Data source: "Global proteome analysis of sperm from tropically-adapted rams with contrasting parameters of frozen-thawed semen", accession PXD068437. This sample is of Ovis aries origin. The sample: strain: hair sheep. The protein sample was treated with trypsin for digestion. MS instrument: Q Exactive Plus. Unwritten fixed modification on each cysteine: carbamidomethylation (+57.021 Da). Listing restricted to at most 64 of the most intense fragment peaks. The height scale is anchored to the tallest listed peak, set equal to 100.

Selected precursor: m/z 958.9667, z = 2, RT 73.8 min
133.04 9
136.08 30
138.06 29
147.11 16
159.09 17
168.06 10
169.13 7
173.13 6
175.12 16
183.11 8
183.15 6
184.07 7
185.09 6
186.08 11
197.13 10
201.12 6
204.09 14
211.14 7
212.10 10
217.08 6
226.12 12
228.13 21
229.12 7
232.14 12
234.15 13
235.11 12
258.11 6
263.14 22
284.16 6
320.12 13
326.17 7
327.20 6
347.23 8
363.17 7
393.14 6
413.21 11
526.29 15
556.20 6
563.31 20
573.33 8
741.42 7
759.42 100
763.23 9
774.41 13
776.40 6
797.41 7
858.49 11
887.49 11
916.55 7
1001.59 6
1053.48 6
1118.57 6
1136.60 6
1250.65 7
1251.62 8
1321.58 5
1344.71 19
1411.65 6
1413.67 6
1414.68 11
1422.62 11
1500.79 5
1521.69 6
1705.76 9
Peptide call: INFGAYDN[+0.9840]YVPVSELSK
Reliability: 90%
Also possible: none in contention
Matched intensity: 39%
Bonds covered: 10 of 16
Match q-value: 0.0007
Precursor neutral mass: 1915.919 Da
Order taken from the database: I1-N2, F3-A5, N8-Y9, P11-V12, S13-E14
Assigned peaks: Imm-Y = 136.08, y1 = 147.11, b2 = 228.13, y2 = 234.15, internal PVS = 284.16, y3 = 347.23, internal PVSE = 413.21, internal PVSEL = 526.29, y5 = 563.31, y7-H2O = 741.42, y7 = 759.42, y8 = 858.49, y10-H2O = 1118.57, y10 = 1136.60, y11 = 1251.62, y12 = 1414.68